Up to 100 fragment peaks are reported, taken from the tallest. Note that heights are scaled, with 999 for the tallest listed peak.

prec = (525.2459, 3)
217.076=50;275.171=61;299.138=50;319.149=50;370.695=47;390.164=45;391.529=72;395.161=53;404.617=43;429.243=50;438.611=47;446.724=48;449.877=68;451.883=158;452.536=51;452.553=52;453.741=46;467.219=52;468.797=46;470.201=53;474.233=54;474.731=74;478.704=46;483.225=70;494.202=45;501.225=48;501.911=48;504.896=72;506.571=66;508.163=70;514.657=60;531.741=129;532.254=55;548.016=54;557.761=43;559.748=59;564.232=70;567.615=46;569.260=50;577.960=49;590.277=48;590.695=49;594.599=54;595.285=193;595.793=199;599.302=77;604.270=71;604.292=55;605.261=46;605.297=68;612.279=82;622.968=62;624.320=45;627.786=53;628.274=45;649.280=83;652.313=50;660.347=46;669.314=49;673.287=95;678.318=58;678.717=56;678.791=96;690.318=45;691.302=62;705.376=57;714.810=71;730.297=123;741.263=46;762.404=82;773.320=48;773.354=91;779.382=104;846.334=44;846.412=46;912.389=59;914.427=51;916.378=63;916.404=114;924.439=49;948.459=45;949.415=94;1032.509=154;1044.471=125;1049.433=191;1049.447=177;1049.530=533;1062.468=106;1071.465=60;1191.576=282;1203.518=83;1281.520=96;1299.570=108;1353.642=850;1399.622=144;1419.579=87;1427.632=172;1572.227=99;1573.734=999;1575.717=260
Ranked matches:
1) GYYKDTGERNDGAK: 0.99
PTMs: none | Calculated mass: 1572.7168 Da | Intensity explained: 33% | Bond coverage: 9 of 13 | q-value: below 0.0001
Ions assigned:
| m/z | ion |
|---|---|
| 1573.734 | precursor |
| 1353.642 | y12 |
| 595.793 | y11++ |
| 1427.632 | b13 |
| 451.883 | y12+++ |
| 1399.622 | a13 |
| 531.741 | y10++ |
| 1044.471 | y10-H2O |
| 1299.570 | b11 |
| 1062.468 | y10 |
| 678.791 | b12++ |
| 275.171 | y3 |
| 474.233 | y9++ |
| 660.347 | y6 |
| 846.412 | y8 |

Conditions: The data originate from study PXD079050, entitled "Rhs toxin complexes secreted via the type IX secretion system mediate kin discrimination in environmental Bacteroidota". Species sampled: Chryseobacterium nematophagum. Overnight culture supernatants were filtered and proteins precipitated with TCA, then digested with trypsin by FASP. Peptides were run by nanoLC on a C18 Aurora column coupled to a timsTOF HT in DDA-PASEF mode. Recorded for this sample: material: culture supernatant (secreted proteins); genotype: wild type; time: overnight culture; extract: TCA precipitation. Proteins were cut into peptides with trypsin. MS/MS acquired on timsTOF HT.